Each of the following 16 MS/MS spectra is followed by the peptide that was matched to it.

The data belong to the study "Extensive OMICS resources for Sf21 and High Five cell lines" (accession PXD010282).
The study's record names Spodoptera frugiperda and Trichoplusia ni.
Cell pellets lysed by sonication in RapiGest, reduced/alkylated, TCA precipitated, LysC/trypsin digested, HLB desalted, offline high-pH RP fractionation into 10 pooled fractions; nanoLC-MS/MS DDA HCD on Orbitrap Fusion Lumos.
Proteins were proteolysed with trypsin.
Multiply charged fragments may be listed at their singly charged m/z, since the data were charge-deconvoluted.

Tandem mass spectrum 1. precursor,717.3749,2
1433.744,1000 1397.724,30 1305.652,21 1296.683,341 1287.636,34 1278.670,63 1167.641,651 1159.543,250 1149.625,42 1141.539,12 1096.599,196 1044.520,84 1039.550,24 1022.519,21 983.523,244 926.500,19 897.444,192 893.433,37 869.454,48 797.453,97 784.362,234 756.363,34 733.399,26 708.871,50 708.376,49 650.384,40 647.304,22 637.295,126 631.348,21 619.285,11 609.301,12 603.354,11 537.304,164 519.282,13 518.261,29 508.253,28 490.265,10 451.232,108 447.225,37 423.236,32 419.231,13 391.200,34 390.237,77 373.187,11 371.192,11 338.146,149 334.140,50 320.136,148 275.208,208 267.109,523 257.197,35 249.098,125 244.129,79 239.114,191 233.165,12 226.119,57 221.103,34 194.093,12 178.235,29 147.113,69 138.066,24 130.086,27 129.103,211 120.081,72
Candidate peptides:
1. HEALGEFIFDKK (99%)
Share of listed intensity explained: 93% | Protein's organism: Trichoplusia ni | Residues the ladder does not order: none
Explained peaks: 147.113 y1 | 275.208 y2 | 390.237 y3 | 537.304 y4 | 650.384 y5 | 797.453 y6 | 926.500 y7 | 983.523 y8 | 1096.599 y9 | 1167.641 y10 | 1296.683 y11 | 267.109 b2 | 338.146 b3 | 451.232 b4 | 508.253 b5 | 637.295 b6 | 784.362 b7 | 897.444 b8 | 1044.520 b9 | 1159.543 b10 | 1287.636 b11 | 129.103 y1-H2O | 130.086 y1-NH3 | 257.197 y2-H2O | 1149.625 y10-H2O | 1278.670 y11-H2O | 249.098 b2-H2O | 320.136 b3-H2O | 619.285 b6-H2O | 1141.539 b10-H2O | 239.114 a2 | 423.236 a4 | 609.301 a6 | 756.363 a7 | 869.454 a8 | 708.376 prec-H2O²⁺ | 1433.744 prec | 244.129 internal DK | 334.140 internal GEF | 371.192 internal EALG | 391.200 internal FDK | 447.225 internal LGEF | 120.081 imm. F | 708.871 prec-H2O²⁺+i

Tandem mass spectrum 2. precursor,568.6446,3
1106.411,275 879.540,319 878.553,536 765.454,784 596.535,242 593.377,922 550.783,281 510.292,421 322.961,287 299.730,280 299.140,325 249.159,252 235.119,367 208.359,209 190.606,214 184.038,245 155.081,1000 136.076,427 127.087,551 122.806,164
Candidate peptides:
1. GPYYLTMLATPHLVK (90%)
Share of listed intensity explained: 57% | Protein's organism: Trichoplusia ni | Residues the ladder does not order: G1-P2, Y3-M7, A9-T10, P11-K15
Explained peaks: 593.377 y5 | 765.454 y7 | 878.553 y8 | 155.081 b2 | 127.087 a2 | 235.119 internal PH | 136.076 imm. Y

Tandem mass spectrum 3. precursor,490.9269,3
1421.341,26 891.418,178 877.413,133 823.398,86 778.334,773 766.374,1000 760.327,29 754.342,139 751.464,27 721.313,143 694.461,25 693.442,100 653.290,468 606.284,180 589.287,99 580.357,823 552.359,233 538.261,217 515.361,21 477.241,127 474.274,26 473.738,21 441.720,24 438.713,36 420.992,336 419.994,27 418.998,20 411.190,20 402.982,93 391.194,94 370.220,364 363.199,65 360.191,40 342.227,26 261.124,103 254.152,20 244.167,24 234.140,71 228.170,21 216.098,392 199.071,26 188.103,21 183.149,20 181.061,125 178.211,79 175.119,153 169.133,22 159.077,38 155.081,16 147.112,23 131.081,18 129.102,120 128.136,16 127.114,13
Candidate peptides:
1. RNVPLLGDENSTR (99%)
Share of listed intensity explained: 44% | Residues the ladder does not order: R1-V3, S11-T12
Explained peaks: 175.119 y1 | 363.199 y3 | 477.241 y4 | 606.284 y5 | 721.313 y6 | 778.334 y7 | 891.418 y8 | 370.220 b3 | 234.140 b4²⁺ | 580.357 b5 | 693.442 b6 | 760.327 y7-H2O | 342.227 a3 | 552.359 a5

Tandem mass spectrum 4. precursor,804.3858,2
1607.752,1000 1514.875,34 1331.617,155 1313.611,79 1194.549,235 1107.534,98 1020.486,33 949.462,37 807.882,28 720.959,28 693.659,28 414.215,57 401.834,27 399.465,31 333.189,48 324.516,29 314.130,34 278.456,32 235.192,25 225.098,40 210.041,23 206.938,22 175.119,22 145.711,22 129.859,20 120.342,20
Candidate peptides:
1. YLHSSATDSTEQLR (90%)
Share of listed intensity explained: 32% | Protein's organism: Trichoplusia ni | Residues the ladder does not order: Y1-L2, T7-L13
Explained peaks: 175.119 y1 | 949.462 y8 | 1020.486 y9 | 1107.534 y10 | 1194.549 y11 | 1331.617 y12 | 414.215 b3 | 1313.611 y12-H2O

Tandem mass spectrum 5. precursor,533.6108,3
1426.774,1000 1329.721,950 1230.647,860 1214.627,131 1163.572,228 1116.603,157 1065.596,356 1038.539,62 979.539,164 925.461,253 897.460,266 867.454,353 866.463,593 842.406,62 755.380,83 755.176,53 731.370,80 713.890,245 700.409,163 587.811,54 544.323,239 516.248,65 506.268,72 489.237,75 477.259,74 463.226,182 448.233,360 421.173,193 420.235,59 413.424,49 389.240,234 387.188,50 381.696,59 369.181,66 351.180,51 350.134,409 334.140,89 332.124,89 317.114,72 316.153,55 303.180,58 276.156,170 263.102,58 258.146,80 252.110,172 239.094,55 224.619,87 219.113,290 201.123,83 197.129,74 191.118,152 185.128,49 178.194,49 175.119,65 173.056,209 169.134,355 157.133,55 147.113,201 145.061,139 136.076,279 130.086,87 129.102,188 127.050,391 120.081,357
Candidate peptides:
1. GDPVGGHISNYLLEK (99%)
Share of listed intensity explained: 54% | Residues the ladder does not order: G1-D2, S9-L12
Explained peaks: 147.113 y1 | 276.156 y2 | 389.240 y3 | 866.463 y7 | 979.539 y8 | 1116.603 y9 | 1230.647 y11 | 1329.721 y12 | 1426.774 y13 | 713.890 y13²⁺ | 173.056 b2 | 369.181 b4 | 129.102 y1-H2O | 130.086 y1-NH3 | 258.146 y2-H2O | 145.061 a2 | 169.134 internal PV-CO | 197.129 internal PV | 201.123 internal IS | 252.110 internal GGH | 351.180 internal VGGH | 448.233 internal PVGGH | 136.076 imm. Y

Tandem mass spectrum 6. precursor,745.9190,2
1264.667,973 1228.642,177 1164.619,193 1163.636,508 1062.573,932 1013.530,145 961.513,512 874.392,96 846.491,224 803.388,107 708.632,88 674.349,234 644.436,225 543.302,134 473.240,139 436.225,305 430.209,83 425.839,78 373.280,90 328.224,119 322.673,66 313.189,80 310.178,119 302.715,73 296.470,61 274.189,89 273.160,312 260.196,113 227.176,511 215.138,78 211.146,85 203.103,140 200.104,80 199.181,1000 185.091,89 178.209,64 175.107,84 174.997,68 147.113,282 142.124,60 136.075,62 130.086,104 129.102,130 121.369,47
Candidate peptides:
1. ILTTTDSDGTILLK (99%)
Share of listed intensity explained: 67% | Protein's organism: Trichoplusia ni | Residues the ladder does not order: S7-D8, G9-I11
Explained peaks: 147.113 y1 | 260.196 y2 | 373.280 y3 | 644.436 y6 | 846.491 y8 | 961.513 y9 | 1062.573 y10 | 1163.636 y11 | 1264.667 y12 | 227.176 b2 | 328.224 b3 | 129.102 y1-H2O | 130.086 y1-NH3 | 199.181 a2 | 175.107 internal TT-CO | 185.091 internal TT-H2O | 203.103 internal TT | 215.138 internal LT

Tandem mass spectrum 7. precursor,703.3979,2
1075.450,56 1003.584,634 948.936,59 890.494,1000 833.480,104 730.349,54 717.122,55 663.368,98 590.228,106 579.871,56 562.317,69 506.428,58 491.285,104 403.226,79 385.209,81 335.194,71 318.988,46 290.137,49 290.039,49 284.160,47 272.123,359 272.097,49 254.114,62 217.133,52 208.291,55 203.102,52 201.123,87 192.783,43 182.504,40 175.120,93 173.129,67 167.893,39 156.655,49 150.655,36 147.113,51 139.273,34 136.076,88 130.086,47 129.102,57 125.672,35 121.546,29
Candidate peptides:
1. TTSILGGITAGVSTK (99%)
Share of listed intensity explained: 70% | Protein's organism: Trichoplusia ni | Residues the ladder does not order: G7-I8, G11-V12, S13-T14
Explained peaks: 147.113 y1 | 335.194 y3 | 491.285 y5 | 562.317 y6 | 663.368 y7 | 833.480 y9 | 890.494 y10 | 1003.584 y11 | 203.102 b2 | 290.137 b3 | 403.226 b4 | 129.102 y1-H2O | 130.086 y1-NH3 | 272.123 b3-H2O | 385.209 b4-H2O | 173.129 internal SI-CO | 201.123 internal SI

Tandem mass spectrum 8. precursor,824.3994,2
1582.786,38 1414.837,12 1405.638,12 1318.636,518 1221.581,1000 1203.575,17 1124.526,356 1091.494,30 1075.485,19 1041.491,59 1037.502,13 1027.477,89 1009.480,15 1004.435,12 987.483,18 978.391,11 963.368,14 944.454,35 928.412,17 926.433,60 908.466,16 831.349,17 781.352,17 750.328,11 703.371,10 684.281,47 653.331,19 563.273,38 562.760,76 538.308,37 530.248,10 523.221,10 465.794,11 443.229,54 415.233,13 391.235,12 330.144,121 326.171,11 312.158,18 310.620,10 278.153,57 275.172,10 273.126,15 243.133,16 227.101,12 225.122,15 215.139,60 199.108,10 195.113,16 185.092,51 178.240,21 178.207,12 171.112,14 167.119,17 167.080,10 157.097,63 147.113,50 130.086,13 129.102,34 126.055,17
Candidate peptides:
1. ELSPPPTTGDDFLMK (99%)
Share of listed intensity explained: 77% | Protein's organism: Trichoplusia ni | Residues the ladder does not order: E1-L2, T8-D10
Explained peaks: 147.113 y1 | 278.153 y2 | 391.235 y3 | 538.308 y4 | 653.331 y5 | 926.433 y8 | 1027.477 y9 | 1124.526 y10 | 562.760 y10²⁺ | 1221.581 y11 | 1318.636 y12 | 243.133 b2 | 129.102 y1-H2O | 130.086 y1-NH3 | 1009.480 y9-H2O | 1203.575 y11-H2O | 225.122 b2-H2O | 312.158 b3-H2O | 215.139 a2 | 157.097 internal SP-CO | 167.080 internal SP-H2O | 167.119 internal PP-CO | 171.112 internal PT-CO | 185.092 internal SP | 195.113 internal PP | 199.108 internal PT

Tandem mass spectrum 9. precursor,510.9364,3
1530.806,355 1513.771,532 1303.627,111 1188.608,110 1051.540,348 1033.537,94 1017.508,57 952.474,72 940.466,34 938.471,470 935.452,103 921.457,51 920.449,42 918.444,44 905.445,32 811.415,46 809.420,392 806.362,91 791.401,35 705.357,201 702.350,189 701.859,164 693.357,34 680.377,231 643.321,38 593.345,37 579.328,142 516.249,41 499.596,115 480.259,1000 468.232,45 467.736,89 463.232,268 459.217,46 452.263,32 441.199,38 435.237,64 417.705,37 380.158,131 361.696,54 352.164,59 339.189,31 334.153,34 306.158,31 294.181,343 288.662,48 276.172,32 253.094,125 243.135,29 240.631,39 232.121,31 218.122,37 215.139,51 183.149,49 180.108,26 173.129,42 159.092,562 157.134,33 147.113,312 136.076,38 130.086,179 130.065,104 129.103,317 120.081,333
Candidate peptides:
1. KVDHLEETVWFK (99%)
Share of listed intensity explained: 79% | Protein's organism: Trichoplusia ni | Residues the ladder does not order: none
Explained peaks: 147.113 y1 | 294.181 y2 | 579.328 y4 | 680.377 y5 | 809.420 y6 | 938.471 y7 | 1188.608 y9 | 1303.627 y10 | 701.859 y11²⁺ | 480.259 b4 | 240.631 b4²⁺ | 593.345 b5 | 361.696 b6²⁺ | 952.474 b8 | 1051.540 b9 | 129.103 y1-H2O | 130.086 y1-NH3 | 276.172 y2-H2O | 791.401 y6-H2O | 920.449 y7-H2O | 643.321 y10-H2O²⁺ | 463.232 b4-NH3 | 232.121 b4-NH3²⁺ | 288.662 b5-NH3²⁺ | 705.357 b6-NH3 | 417.705 b7-NH3²⁺ | 935.452 b8-NH3 | 467.736 b8-H2O²⁺ | 468.232 b8-NH3²⁺ | 1033.537 b9-H2O | 452.263 a4 | 1530.806 prec | 215.139 internal LE-CO | 243.135 internal LE | 253.094 internal DH | 306.158 internal WF-CO | 334.153 internal WF | 352.164 internal VDH | 516.249 internal ETVW | 120.081 imm. F | 159.092 imm. W

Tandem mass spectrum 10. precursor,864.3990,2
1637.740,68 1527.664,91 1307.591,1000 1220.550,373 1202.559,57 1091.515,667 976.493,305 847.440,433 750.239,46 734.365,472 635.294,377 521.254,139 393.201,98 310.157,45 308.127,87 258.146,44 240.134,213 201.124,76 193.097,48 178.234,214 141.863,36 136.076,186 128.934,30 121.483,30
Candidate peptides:
1. LSGYSEDEIVNQSMR (99%)
Share of listed intensity explained: 88% | Residues the ladder does not order: L1-S2, Q12-R15
Explained peaks: 521.254 y4 | 635.294 y5 | 734.365 y6 | 847.440 y7 | 976.493 y8 | 1091.515 y9 | 1220.550 y10 | 1307.591 y11 | 1527.664 y13 | 201.124 b2 | 258.146 b3 | 1202.559 y10-H2O | 240.134 b3-H2O | 308.127 internal SGY | 136.076 imm. Y

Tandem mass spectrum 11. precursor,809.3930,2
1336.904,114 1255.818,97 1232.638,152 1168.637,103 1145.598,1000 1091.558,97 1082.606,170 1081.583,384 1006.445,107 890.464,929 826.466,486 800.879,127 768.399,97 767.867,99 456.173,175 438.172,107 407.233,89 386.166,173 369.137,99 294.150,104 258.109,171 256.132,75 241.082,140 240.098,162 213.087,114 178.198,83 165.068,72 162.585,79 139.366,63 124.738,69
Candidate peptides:
1. QEQSPGTPGSELLM[+15.9949]K (90%)
Share of listed intensity explained: 68% | Protein's organism: Trichoplusia ni | Residues the ladder does not order: Q1-E2, P5-T7, P8-L12, M14-K15
Explained peaks: 294.150 y2 | 407.233 y3 | 890.464 y8 | 1145.598 y11 | 1232.638 y12 | 258.109 b2 | 386.166 b3 | 826.466 y8-CH4SO | 240.098 b2-H2O | 241.082 b2-NH3 | 369.137 b3-NH3 | 456.173 b4-NH3 | 800.879 prec-NH3²⁺ | 256.132 internal PGT

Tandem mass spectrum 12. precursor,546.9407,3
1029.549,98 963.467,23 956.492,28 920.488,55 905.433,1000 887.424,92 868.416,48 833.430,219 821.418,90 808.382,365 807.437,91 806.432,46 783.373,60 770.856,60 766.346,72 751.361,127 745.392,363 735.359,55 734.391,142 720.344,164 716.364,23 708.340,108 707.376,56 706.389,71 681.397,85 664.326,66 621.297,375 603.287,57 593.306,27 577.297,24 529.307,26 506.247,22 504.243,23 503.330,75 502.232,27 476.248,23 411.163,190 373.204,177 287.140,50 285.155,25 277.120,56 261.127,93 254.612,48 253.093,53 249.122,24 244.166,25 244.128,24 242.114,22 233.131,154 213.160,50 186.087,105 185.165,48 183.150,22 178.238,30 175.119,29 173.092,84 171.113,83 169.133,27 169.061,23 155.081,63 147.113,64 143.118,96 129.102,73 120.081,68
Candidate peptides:
1. HDSAPLLPGSSTTAER (99%)
Share of listed intensity explained: 48% | Protein's organism: Trichoplusia ni | Residues the ladder does not order: H1-D2, S3-A4, T13-E15
Explained peaks: 175.119 y1 | 476.248 y4 | 577.297 y5 | 664.326 y6 | 751.361 y7 | 808.382 y8 | 905.433 y9 | 253.093 b2 | 411.163 b4 | 254.612 b5²⁺ | 621.297 b6 | 734.391 b7 | 287.140 y2-NH3 | 887.424 y9-H2O | 603.287 b6-H2O | 593.306 a6 | 706.389 a7 | 155.081 internal PG | 173.092 internal TA | 242.114 internal PGS

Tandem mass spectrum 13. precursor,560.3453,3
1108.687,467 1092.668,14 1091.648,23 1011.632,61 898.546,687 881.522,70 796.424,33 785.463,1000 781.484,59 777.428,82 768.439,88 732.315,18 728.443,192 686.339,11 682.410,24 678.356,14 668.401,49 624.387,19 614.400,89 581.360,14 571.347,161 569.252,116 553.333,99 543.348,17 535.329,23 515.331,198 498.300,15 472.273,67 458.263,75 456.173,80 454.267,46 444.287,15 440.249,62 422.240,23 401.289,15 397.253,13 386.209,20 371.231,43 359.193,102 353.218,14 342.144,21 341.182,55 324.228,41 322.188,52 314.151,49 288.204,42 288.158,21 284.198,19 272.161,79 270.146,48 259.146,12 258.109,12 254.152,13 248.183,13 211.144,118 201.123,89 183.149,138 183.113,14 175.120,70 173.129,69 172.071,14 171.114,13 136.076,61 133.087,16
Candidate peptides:
1. LSSLAVPIIGNVNILR (95%)
2. LSSALVPIIGNVNILR (5%)
These differ by one swap of neighbours.
Share of listed intensity explained: 81% | Protein's organism: Trichoplusia ni | Residues the ladder does not order: L1-S2, L4-A5
Explained peaks under the best match: 175.120 y1 | 288.204 y2 | 401.289 y3 | 515.331 y4 | 614.400 y5 | 728.443 y6 | 785.463 y7 | 898.546 y8 | 1011.632 y9 | 1108.687 y10 | 201.123 b2 | 288.158 b3 | 472.273 b5 | 571.347 b6 | 668.401 b7 | 781.484 b8 | 498.300 y4-NH3 | 768.439 y7-NH3 | 881.522 y8-NH3 | 183.113 b2-H2O | 270.146 b3-H2O | 454.267 b5-H2O | 553.333 b6-H2O | 173.129 a2 | 543.348 a6 | 171.114 internal AV | 172.071 internal GN | 183.149 internal PI-CO | 211.144 internal PI | 254.152 internal SLA-H2O | 272.161 internal SLA | 284.198 internal LAV | 324.228 internal PII | 359.193 internal SSLA | 371.231 internal SLAV

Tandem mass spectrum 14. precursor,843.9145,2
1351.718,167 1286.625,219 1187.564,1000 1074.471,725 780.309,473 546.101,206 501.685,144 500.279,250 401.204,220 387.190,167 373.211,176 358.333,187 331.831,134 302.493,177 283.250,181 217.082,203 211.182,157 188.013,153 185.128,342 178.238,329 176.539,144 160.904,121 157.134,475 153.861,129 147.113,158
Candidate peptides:
1. ALTDVIENEQTYYK (90%)
Share of listed intensity explained: 57% | Residues the ladder does not order: A1-L2, T3-D4, E7-Y13
Explained peaks: 147.113 y1 | 1074.471 y8 | 1187.564 y9 | 1286.625 y10 | 185.128 b2 | 401.204 b4 | 500.279 b5 | 157.134 a2 | 373.211 a4 | 217.082 internal TD

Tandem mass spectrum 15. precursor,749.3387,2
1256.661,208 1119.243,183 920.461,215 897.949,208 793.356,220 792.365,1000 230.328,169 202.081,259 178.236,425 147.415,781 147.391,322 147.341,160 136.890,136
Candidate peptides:
1. SNFNDKPQYNDR (90%)
Share of listed intensity explained: 34% | Protein's organism: Trichoplusia ni | Residues the ladder does not order: S1-N2, F3-D5, P7-R12
Explained peaks: 792.365 y6 | 920.461 y7 | 202.081 b2

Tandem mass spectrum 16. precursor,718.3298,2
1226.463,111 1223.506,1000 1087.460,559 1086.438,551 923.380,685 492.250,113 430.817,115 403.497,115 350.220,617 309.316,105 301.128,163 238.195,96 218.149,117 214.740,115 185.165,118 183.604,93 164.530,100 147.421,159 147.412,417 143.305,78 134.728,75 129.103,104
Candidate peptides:
1. IVHYGEGEDSMAK (90%)
Share of listed intensity explained: 70% | Protein's organism: Trichoplusia ni | Residues the ladder does not order: I1-V2, G5-S10, A12-K13
Explained peaks: 218.149 y2 | 923.380 y9 | 1086.438 y10 | 1223.506 y11 | 350.220 b3 | 1087.460 b10 | 129.103 y1-H2O | 185.165 a2 | 301.128 internal HY